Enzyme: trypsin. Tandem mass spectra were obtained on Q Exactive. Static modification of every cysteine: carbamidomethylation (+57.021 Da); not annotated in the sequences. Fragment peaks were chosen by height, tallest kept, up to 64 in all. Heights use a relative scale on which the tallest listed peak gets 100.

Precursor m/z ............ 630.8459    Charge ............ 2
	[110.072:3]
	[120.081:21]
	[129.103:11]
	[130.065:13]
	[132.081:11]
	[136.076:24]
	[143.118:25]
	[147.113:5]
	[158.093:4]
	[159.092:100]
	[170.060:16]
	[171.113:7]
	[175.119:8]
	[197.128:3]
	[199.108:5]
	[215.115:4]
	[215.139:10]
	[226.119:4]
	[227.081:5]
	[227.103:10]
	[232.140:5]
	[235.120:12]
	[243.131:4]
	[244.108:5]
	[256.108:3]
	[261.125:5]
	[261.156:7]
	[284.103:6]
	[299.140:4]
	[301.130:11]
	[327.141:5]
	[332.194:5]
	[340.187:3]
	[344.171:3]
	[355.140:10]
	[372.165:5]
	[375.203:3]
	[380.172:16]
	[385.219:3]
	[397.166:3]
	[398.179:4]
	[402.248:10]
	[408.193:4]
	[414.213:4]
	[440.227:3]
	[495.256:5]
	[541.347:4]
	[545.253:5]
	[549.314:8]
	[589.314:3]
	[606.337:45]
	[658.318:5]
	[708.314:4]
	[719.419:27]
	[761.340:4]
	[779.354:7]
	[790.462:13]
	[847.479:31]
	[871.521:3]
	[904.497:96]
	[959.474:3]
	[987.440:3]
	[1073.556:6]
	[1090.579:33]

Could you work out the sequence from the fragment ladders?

With a charge of 2+, the precursor at m/z 630.8459 amounts to 1259.677 Da as a neutral molecule.

y series, read from the C-terminus, beginning at water plus a proton (19.018):
y1 175.119: +156.101 = R
y2 232.140: +57.021 = G
y4 402.248: +170.108 = a gap that may be A + V, or G + L/I (this step gives no order)
y5 549.314: +147.066 = F
y6 606.337: +57.023 = G
y7 719.419: +113.082 = L/I
y8 790.462: +71.043 = A
y9 847.479: +57.017 = G
y10 904.497: +57.018 = G
y11 1090.579: +186.082 = W
Remainder from the last y ion to MH+: 170.11 = a gap that may be A + V, or G + L/I (this step gives no order)

b ladder from the N-terminus, baseline proton = 1.007:
b2 171.113: +170.106 = a gap that may be A + V, or G + L/I (this step gives no order)
b4 414.213: +243.100 = a gap that may be D + Q, or E + N, or G + W (this step gives no order)

From these steps alone: [170.106 Da]WGGALGF[170.108 Da]GR. L = Leu or Ile.

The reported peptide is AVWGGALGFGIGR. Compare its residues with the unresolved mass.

170.106 = AV (calculated 170.106)
170.108 = GI (calculated 170.106)
Peptide mass: 1259.677 Da (calculated).

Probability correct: 0.99
Peak identities: 120.08 is F immonium, 143.12 is a2, 158.09 is y1-NH3, 159.09 is W immonium, 171.11 is b2, 175.12 is y1, 215.12 is y2-NH3, 232.14 is y2, 244.11 is int(WG), 301.13 is int(WGG), 372.17 is int(WGGA), 375.20 is int(LGFG), 385.22 is y4-NH3, 402.25 is y4, 414.21 is b4, 549.31 is y5, 589.31 is y6-NH3, 606.34 is y6, 719.42 is y7, 790.46 is y8, 847.48 is y9, 904.50 is y10, 1073.56 is y11-NH3, 1090.58 is y11
Apparently also in the isolation window: HPYFYAPELLYYANK, charge 3, m/z 630.32; its peaks: 147.11 is y1, 235.12 is b2, 261.16 is y2, 332.19 is y3, 398.18 is b3, 495.26 is y4, 545.25 is b4, 658.32 is y5, 708.31 is b5, 779.35 is b6